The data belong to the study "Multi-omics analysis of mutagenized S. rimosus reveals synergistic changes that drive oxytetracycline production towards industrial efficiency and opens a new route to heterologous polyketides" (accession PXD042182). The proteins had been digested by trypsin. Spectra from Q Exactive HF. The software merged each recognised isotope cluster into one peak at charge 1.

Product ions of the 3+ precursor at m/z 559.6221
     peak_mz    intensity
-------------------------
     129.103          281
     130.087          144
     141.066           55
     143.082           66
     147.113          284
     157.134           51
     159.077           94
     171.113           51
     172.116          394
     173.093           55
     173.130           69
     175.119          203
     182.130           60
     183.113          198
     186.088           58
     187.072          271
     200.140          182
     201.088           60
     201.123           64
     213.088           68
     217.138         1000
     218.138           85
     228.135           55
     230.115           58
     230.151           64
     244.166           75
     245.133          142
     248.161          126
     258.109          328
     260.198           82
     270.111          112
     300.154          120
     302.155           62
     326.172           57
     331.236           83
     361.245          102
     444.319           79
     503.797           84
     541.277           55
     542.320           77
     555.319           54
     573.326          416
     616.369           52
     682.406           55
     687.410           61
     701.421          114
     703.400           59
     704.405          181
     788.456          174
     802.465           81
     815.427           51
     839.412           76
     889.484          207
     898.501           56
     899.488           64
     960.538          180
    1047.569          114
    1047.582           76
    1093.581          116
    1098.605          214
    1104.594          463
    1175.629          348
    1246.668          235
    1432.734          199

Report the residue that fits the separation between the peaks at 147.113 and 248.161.
Measured gap 101.048 versus residue mass 101.048: a match to threonine (T).

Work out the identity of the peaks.
- y1-H2O, 129.103
- y1-NH3, 130.087
- internal-GT-H2O, 141.066
- internal-AA, 143.082
- y1, 147.113
- internal-GT, 159.077
- internal-LG, 171.113
- internal-EA-CO, 173.093
- internal-GE, 187.072
- internal-EA, 201.088
- internal-PD, 213.088
- a2, 217.138
- y2-H2O, 230.151
- b2, 245.133
- y2, 248.161
- internal-GEA, 258.109
- internal-LGE, 300.154
- b3, 302.155
- internal-PDL, 326.172
- y3, 361.245
- y5-H2O, 555.319
- y5, 573.326
- y6, 701.421
- y7, 802.465
- y9, 960.538
- y10, 1047.569
- y11, 1104.594
- y12, 1175.629
- y13, 1246.668
- y15, 1432.734

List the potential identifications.
MLGEAAGSGTTKPDLTK
Reliability: 99%

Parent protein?
Hydrolase (SRIMR7_13515, A0ABY3YZ94), residues 452 to 468.